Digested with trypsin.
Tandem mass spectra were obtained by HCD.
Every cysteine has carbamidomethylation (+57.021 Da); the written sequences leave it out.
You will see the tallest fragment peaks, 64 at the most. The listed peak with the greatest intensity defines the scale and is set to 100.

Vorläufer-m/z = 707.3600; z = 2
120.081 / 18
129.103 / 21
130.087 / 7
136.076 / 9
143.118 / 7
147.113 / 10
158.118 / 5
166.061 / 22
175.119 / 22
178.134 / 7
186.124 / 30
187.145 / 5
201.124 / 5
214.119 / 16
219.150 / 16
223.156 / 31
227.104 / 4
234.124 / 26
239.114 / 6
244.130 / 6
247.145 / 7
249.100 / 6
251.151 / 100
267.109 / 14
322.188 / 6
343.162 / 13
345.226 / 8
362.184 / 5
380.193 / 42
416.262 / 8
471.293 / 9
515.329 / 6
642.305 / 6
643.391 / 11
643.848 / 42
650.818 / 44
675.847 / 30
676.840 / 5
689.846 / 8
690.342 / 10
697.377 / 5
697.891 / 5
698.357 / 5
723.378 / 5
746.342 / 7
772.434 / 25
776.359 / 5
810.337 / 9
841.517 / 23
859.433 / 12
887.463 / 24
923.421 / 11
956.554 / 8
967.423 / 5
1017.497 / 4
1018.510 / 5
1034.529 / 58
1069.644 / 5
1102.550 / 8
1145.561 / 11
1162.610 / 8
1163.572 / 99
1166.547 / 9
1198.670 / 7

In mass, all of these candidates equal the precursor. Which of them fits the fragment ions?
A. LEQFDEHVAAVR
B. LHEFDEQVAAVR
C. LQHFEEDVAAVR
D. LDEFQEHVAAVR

Answer B: LHEFDEQVAAVR. Per candidate, the matched b and y ions number 5 for A, 12 for B, 5 for C and 5 for D.

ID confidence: very strong, 99%
Ions assigned:
mz,ion
251.151,b(2)
1163.572,y(10)
1034.529,y(9)
650.818,y(11)(2+)
380.193,b(3)
223.156,a(2)
772.434,y(7)
887.463,y(8)
175.119,y(1)
120.081,imm. F
267.109,int HE
1145.561,y(10)-H2O
643.391,y(6)
416.262,y(4)
345.226,y(3)
239.114,int HE-CO
515.329,y(5)
642.305,y(11)-NH3(2+)
249.100,int HE-H2O
362.184,b(3)-H2O
698.357,precursor-H2O(2+)
1017.497,y(9)-NH3